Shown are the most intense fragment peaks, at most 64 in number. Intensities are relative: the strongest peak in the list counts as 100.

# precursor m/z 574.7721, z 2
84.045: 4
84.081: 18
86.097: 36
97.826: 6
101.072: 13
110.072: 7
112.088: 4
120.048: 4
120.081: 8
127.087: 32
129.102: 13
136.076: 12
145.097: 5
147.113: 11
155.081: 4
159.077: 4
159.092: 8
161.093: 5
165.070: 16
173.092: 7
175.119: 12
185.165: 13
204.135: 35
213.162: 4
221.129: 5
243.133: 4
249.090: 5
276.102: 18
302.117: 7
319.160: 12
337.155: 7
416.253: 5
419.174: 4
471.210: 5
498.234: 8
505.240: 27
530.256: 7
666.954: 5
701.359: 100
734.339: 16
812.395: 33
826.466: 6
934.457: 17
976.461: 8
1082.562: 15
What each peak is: y1 (147.11); y2 (204.14); y3 (319.16); y4 (505.24); y6 (701.36); y8 (976.46); b2 (173.09); y1-H2O (129.10); y7-NH3 (812.40); y9-H2O++ (530.26); b2-H2O (155.08); b3-H2O (302.12); a2 (145.10); int TM[+15.9949] (249.09); int M[+15.9949]Q (276.10); int PVWD (498.23); Q-NH3 immonium (84.05); K-NH3 immonium (84.08); Q immonium (101.07); W immonium (159.09)
Likeliest peptide: ATM[+15.9949]QPVWDGK
Probability correct: 99%
Modified residues: oxidation on M3
Chemical formula: C50H77N13O16S
Monoisotopic mass: 1147.5332 Da
Precursor mass error: -3.1 ppm
Explained intensity: 58%
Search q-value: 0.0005
From protein: Dihydrolipoyllysine-residue acetyltransferase component of pyruvate dehydrogenase complex (aceF, Q59638)
Location: 495-504
Taxon: Pseudomonas aeruginosa

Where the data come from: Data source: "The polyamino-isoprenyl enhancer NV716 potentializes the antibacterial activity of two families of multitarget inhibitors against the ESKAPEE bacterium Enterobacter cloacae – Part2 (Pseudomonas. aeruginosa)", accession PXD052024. The sample analysed here came from Pseudomonas aeruginosa BWHPSA046. Recorded for this sample: strain: PAO1; material: total cell lysate; extract: streptavidin enrichment of desthiobiotin-clicked proteins. Digest: trypsin. The data come from Q Exactive Plus. Note that fragments of known charge are reported as if singly charged.